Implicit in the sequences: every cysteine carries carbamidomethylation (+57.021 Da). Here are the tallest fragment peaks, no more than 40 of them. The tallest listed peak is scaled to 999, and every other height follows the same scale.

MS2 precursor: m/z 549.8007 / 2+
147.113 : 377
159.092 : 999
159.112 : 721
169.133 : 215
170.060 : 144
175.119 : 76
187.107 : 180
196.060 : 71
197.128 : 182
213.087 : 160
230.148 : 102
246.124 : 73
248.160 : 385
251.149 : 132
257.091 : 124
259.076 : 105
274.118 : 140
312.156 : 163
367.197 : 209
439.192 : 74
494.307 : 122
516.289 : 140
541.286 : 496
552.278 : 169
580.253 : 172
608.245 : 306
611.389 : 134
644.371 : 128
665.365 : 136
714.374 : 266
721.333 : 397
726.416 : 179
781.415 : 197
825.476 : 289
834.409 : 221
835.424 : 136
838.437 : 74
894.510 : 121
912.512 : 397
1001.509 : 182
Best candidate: WSVDHLITK
Match probability: 0.99
Calculated monoisotopic mass: 1097.5869 Da | Explained intensity: 54% | Order not shown by the fragments: H5-I7
Fragment assignments:
* 147.113 = y1
* 159.092 = W immonium
* 159.112 = internal SV-CO
* 187.107 = internal SV
* 230.148 = y2-H2O
* 246.124 = a2
* 248.160 = y2
* 251.149 = internal HL
* 274.118 = b2
* 439.192 = internal SVDH
* 541.286 = precursor-NH3 2+
* 611.389 = y5
* 726.416 = y6
* 825.476 = y7
* 894.510 = y8-H2O
* 912.512 = y8

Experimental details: The sample: organism: Bdellovibrio bacteriovorus; material: cells; extract: whole cell extract; method: Q Exactive, HCD, 120 min gradient. Digested with trypsin. The peptide ions were fragmented by HCD.